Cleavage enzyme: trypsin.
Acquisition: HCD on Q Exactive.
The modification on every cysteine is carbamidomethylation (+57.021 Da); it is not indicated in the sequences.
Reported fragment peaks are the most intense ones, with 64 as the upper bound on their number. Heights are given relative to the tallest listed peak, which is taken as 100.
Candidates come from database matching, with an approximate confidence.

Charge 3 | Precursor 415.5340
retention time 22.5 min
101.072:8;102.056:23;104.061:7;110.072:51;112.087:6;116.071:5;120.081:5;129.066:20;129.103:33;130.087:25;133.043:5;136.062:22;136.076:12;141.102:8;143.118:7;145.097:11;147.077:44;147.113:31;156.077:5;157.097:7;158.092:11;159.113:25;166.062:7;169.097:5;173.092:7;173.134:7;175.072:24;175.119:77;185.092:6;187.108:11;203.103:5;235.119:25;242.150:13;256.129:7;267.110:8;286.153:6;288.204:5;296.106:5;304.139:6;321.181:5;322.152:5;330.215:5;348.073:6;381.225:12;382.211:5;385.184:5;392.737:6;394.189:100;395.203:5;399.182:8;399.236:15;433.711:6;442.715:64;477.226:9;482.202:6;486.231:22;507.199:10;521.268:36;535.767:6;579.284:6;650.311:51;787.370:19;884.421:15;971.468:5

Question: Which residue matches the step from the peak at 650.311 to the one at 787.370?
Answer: It works out to 137.059, which fits histidine (H) (residue mass 137.059).

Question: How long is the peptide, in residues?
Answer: The peptide has 12 residues.

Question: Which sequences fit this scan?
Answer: SSVSPHEGTTSR (secure)

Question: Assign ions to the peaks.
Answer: 175.119 (y1 +R), 521.268 (y5), 650.311 (y6 +E), 787.370 (y7 +H), 394.189 (y7²⁺), 884.421 (y8 +P), 442.715 (y8²⁺), 486.231 (y9²⁺ +S), 535.767 (y10²⁺ +V), 579.284 (y11²⁺ +S), 175.072 (b2 +SS), 158.092 (y1-NH3), 385.184 (y7-H2O²⁺), 433.711 (y8-H2O²⁺), 477.226 (y9-H2O²⁺), 256.129 (b3-H2O), 147.077 (a2), 157.097 (SP-CO internal), 159.113 (SV-CO internal), 169.097 (SV-H2O internal), 185.092 (SP internal), 187.108 (SV internal), 203.103 (TT internal), 235.119 (PH internal), 267.110 (HE internal), 304.139 (SPH-H2O internal), 322.152 (SPH internal), 102.056 (imm(E)), 110.072 (imm(H)), 112.087 (imm(R-NH3))

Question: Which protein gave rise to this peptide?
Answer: Aprataxin (APTX, P61798, Gallus gallus), residues 123 to 134.